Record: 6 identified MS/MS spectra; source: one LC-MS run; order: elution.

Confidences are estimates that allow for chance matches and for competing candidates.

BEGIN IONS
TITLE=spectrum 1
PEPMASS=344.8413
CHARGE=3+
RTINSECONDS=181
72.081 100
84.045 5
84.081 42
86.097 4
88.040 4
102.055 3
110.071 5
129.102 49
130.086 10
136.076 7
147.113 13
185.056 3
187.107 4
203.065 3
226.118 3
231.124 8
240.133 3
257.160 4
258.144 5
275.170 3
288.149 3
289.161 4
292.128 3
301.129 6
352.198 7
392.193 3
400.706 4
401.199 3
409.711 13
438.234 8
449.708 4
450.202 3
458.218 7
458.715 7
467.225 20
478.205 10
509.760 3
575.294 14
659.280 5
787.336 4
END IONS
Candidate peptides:
  VDDKHYQK, confident, 99%
Monoisotopic mass: 1031.5036 Da | Precursor mass error: -1.5 ppm | Specificity: one end was not made by the enzyme | Stretches of unproven order: none
Ion assignments: 72.081: Imm-V | 84.045: Imm-Q-NH3 | 84.081: Imm-K-NH3 | 88.040: Imm-D | 110.071: Imm-H | 129.102: y1-H2O | 130.086: y1-NH3 | 136.076: Imm-Y | 147.113: y1 | 187.107: a2 | 257.160: y2-H2O | 258.144: y2-NH3 | 275.170: y2 | 288.149: y4++ | 292.128: int(YQ) | 301.129: int(HY) | 352.198: y5++ | 400.706: y6-H2O++ | 401.199: y6-NH3++ | 409.711: y6++ | 438.234: y3 | 458.715: y7-NH3++ | 467.225: y7++ | 575.294: y4

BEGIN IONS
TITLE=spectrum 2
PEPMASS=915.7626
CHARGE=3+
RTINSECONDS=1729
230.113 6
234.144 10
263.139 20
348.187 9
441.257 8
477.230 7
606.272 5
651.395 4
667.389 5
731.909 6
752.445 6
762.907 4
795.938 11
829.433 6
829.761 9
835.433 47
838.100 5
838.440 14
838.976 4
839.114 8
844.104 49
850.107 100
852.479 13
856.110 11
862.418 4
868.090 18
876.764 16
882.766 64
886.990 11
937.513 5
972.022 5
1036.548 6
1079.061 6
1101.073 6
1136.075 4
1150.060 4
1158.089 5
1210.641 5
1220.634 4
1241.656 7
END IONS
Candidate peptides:
  RNAVPITPTLNREQLS(+79.97)TS(+79.97)EENSK isolated at M+1, fairly confident, 90%
Monoisotopic mass: 2743.2579 Da | Protein: Alpha-S2-casein (CSN1S2, P02663) | Species: Bos taurus | Stretches of unproven order: R1-V4, P5-I6, P8-R12, S16-S18, S22-K23
Ion assignments: 230.113: y4-H2O++ | 234.144: y2 | 348.187: y3 | 441.257: b4 | 477.230: y4 | 606.272: y5 | 651.395: b6 | 667.389: b12++ | 731.909: b13++ | 752.445: b7 | 795.938: b14++ | 852.479: b15++ | 882.766: prec-H3PO4+++ | 886.990: b16-H3PO4++ | 937.513: b17-H3PO4++ | 1150.060: b20-H3PO4++

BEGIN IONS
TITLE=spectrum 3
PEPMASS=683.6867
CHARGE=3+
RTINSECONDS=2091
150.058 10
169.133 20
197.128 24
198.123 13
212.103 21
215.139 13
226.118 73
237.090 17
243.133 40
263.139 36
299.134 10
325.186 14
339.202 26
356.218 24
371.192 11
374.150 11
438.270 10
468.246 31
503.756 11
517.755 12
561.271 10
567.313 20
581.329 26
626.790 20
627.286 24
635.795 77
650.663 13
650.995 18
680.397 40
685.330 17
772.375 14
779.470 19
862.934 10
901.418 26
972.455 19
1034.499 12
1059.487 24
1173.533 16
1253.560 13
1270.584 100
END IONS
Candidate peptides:
  VPQLEIVPNSAEERLHSM, confident, 99%
Monoisotopic mass: 2048.0361 Da | Precursor mass error: +1.1 ppm | Protein: Alpha-S1-casein (CSN1S1, P02662) | Species: Bos taurus | Specificity: one end was not made by the enzyme | Stretches of unproven order: E13-L15
Ion assignments: 150.058: y1 | 169.133: a2 | 197.128: b2 | 198.123: int(PQ-CO) | 212.103: int(PN) | 215.139: int(LE-CO) | 226.118: int(PQ) | 237.090: y2 | 243.133: int(LE) | 299.134: int(PNS) | 325.186: b3 | 339.202: int(PQL) | 356.218: int(LEI) | 371.192: int(QLE) | 374.150: y3 | 438.270: b4 | 468.246: int(PQLE) | 567.313: b5 | 581.329: int(PQLEI) | 626.790: y11-H2O++ | 627.286: y11-NH3++ | 635.795: y11++ | 650.663: y17+++ | 650.995: y17+++ M+1 | 680.397: b6 | 685.330: y12++ | 772.375: y6 | 779.470: b7 | 862.934: y15++ | 901.418: y7 | 972.455: y8 | 1059.487: y9 | 1173.533: y10 | 1253.560: y11-NH3 | 1270.584: y11

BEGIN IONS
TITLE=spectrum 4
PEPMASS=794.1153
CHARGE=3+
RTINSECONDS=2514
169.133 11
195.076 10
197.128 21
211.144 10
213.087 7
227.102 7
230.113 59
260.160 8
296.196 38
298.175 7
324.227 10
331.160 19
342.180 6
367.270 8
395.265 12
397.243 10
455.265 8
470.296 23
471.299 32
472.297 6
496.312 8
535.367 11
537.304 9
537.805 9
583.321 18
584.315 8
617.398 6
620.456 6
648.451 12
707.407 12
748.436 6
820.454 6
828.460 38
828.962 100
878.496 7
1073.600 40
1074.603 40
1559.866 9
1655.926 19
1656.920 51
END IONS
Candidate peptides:
  TQTPVVVPPFLQPEVMGVSKVK, fairly confident, 90%
Monoisotopic mass: 2379.3236 Da | Precursor mass error: +0.2 ppm | Specificity: one end was not made by the enzyme | Stretches of unproven order: T1-Q2, P4-V7, P8-Q12, P13-V15, G17-K22
Ion assignments: 213.087: b2-NH3 | 230.113: b2 | 296.196: int(PVV) | 298.175: int(TPV) | 331.160: b3 | 342.180: int(PPF) | 395.265: int(PVVV) | 397.243: int(TPVV) | 455.265: int(PPFL) | 537.304: y10++ | 537.805: y10++ M+1 | 583.321: int(PPFLQ) | 617.398: y6 | 707.407: b7-H2O | 748.436: y7 | 828.460: y15++ | 1073.600: y10 | 1074.603: y10 M+1 | 1655.926: y15

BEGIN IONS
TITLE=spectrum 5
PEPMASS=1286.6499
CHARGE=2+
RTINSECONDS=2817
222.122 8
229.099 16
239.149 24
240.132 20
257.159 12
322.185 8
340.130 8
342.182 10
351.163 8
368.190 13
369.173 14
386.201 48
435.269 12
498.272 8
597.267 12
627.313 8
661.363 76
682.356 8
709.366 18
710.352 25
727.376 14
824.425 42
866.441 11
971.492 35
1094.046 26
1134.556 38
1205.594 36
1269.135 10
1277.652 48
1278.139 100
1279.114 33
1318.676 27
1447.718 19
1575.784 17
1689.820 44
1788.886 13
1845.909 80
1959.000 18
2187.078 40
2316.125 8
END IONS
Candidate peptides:
  QKEPMIGVNQELAYFYPELFR, confident, 99%
Monoisotopic mass: 2571.2832 Da | Precursor mass error: +0.8 ppm | Protein: Alpha-S1-casein (CSN1S1, P02662) | Species: Bos taurus | Specificity: one end was not made by the enzyme | Stretches of unproven order: Q1-K2, P4-M5, P17-E18, F20-R21
Ion assignments: 229.099: int(PM) | 239.149: b2-H2O | 240.132: b2-NH3 | 257.159: b2 | 322.185: y2 | 342.182: int(PMI) | 368.190: b3-H2O | 369.173: b3-NH3 | 386.201: b3 | 435.269: y3 | 498.272: int(PMIGV) | 597.267: b5-NH3 | 661.363: y5 | 709.366: b6-H2O | 710.352: b6-NH3 | 727.376: b6 | 824.425: y6 | 866.441: b8-NH3 | 971.492: y7 | 1094.046: y18++ | 1134.556: y8 | 1205.594: y9 | 1278.139: prec-NH3++ | 1318.676: y10 | 1447.718: y11 | 1575.784: y12 | 1689.820: y13 | 1788.886: y14 | 1845.909: y15 | 1959.000: y16 | 2187.078: y18 | 2316.125: y19

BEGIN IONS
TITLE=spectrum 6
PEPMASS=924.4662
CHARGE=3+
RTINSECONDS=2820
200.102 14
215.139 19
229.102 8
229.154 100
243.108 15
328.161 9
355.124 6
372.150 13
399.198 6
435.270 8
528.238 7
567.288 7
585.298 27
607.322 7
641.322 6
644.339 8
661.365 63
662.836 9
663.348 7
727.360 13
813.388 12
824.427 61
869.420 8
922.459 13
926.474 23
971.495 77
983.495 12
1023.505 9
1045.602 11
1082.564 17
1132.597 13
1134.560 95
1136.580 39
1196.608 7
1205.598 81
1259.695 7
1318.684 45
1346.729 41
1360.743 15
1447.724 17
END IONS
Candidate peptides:
  AQQKEPMIGVNQELAYFYPELFR, confident, 99%
Monoisotopic mass: 2770.3789 Da | Precursor mass error: -0.8 ppm | Protein: Alpha-S1-casein (CSN1S1, P02662) | Species: Bos taurus | Specificity: one end was not made by the enzyme | Stretches of unproven order: A1-Q2, K4-E5, P6-M7, P19-E20, L21-R23
Ion assignments: 200.102: b2 | 229.102: int(PM) | 243.108: int(NQ) | 328.161: b3 | 372.150: int(NQE) | 399.198: int(GVNQ) | 435.270: y3 | 567.288: b5-H2O | 585.298: b5 | 644.339: y5-NH3 | 661.365: y5 | 662.836: b12++ | 727.360: b13++ | 813.388: b7 | 824.427: y6 | 926.474: b8 | 971.495: y7 | 983.495: b9 | 1082.564: b10 | 1134.560: y8 | 1196.608: b11 | 1205.598: y9 | 1318.684: y10 | 1447.724: y11

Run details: Species in the dataset: Bos taurus and Ovis aries. The study profiles naturally occurring peptides in four traditional cheeses (two hard, two soft) to identify known bioactive sequences and compare proteolysis between the rind and the interior of each cheese. The rind and interior of each cheese were extracted separately in duplicate and analysed by peptidomics. Sample conditions: material: cheese; extract: water extract, Folch upper phase, C18 SPE peptides. Proteins were cut into peptides with trypsin. Mass spectrometer: Q Exactive.